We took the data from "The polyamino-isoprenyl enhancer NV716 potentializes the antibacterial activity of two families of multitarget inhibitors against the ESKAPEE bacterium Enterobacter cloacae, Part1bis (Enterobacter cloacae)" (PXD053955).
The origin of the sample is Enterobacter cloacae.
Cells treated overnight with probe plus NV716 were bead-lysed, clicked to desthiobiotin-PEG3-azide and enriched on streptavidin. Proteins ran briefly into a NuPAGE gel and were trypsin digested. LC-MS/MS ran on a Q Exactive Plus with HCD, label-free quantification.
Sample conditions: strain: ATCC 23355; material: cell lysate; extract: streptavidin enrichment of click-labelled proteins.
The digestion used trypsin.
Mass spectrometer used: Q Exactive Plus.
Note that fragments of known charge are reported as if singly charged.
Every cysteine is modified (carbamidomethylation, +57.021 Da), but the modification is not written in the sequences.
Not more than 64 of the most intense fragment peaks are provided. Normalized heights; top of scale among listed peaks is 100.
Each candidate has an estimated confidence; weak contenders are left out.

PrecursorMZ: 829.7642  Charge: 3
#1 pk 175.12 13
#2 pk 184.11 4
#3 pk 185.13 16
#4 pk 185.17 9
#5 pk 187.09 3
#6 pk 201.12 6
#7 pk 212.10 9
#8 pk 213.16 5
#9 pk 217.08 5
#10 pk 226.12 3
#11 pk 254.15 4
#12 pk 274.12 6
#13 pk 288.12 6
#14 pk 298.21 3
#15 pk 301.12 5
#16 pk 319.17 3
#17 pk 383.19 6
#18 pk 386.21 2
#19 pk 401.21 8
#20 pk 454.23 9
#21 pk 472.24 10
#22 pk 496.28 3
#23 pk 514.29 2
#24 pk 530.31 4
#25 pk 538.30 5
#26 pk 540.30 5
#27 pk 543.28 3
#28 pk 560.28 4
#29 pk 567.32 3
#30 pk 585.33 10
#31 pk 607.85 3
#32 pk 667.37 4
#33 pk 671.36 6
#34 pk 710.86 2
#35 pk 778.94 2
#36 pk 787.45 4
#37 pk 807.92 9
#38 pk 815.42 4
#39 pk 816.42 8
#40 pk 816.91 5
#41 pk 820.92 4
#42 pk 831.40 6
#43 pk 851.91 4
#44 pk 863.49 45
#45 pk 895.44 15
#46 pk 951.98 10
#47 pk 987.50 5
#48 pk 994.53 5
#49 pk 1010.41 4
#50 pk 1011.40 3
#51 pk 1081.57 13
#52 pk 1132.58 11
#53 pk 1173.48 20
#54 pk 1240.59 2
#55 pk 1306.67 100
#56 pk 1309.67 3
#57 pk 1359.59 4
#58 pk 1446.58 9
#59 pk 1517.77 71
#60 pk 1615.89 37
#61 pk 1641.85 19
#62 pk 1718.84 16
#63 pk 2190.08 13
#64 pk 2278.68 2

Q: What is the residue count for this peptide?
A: 23 residues long.

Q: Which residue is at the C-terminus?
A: R, that is, arginine.

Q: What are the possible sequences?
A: LAISEALASNPNPQSMPVHNQIR
Match confidence: confident

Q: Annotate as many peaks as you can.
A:
y1 175.12
int NP-CO 184.11
b2 185.13
int IS 201.12
int NP 212.10
int SE 217.08
int PQ 226.12
int SEA 288.12
b3 298.21
int LASN 386.21
int AISE 401.21
b5-H2O 496.28
b5 514.29
y4 530.31
b6-H2O 567.32
b6 585.33
y5 667.37
y12(2+) 710.86
y7 863.49
y16(2+) 895.44
y17(2+) 951.98
y18(2+) 987.50
y8 994.53
y9 1081.57
y11 1306.67
y13 1517.77
y15 1718.84
y20 2190.08

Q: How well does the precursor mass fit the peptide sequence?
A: Against the calculated m/z of 829.7639, the error is +0.3 ppm.

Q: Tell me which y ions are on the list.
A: y1, y4, y5, y7, y8, y9, y11, y12, y13, y15, y16, y17, y18 and y20.

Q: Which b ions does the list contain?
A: b2, b3, b5 and b6.